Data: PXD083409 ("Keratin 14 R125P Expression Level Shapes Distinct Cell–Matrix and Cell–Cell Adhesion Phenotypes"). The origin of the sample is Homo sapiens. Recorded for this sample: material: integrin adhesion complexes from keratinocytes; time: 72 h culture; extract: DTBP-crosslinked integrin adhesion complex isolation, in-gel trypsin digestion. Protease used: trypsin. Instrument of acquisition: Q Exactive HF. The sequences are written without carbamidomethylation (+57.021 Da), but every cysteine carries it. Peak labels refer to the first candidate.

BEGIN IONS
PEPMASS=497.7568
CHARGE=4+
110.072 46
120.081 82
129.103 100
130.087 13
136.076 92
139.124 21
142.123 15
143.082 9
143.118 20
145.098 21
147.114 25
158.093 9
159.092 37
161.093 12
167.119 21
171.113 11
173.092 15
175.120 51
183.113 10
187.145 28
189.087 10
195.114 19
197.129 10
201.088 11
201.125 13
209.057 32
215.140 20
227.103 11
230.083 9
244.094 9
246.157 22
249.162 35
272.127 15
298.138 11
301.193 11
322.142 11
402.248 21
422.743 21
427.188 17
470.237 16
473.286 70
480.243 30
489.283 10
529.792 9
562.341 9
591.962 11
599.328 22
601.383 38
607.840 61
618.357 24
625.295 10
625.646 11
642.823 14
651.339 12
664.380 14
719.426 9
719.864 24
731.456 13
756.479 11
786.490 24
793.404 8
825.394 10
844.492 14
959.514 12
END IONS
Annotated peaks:
110.072 imm(H)
120.081 imm(F)
143.118 internal AV-CO
158.093 y1-NH3
159.092 imm(W)
161.093 internal TS-CO
171.113 internal AV
175.120 y1
187.145 a2
189.087 internal TS
197.129 b2-H2O
215.140 b2
244.094 internal QD
272.127 internal VDG
301.193 y5^2+
402.248 y3
422.743 y7^2+
473.286 y4
480.243 y12^3+
529.792 y9^2+
591.962 y15^3+
601.383 y5
625.646 y16^3+
642.823 y11-NH3^2+
651.339 y11^2+
719.864 y12^2+
793.404 y13^2+
844.492 y7
959.514 y8
Peptide candidates: {"ITSTFHQDVDGWKAVQR": "high"}
Modified residues: none
Calculated mass: 1986.9912 Da
Precursor mass error: +3.5 ppm
Intensity explained: 47%
Backbone bonds with an ion: 12 of 16
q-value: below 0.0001
Protein: Laminin subunit gamma-2 (LAMC2, Q13753)
Protein positions: 207-223
Measured neutral mass: 1986.998 Da
Stretches of unproven order: S3-T4, Q7-D8, G11-W12, V15-Q16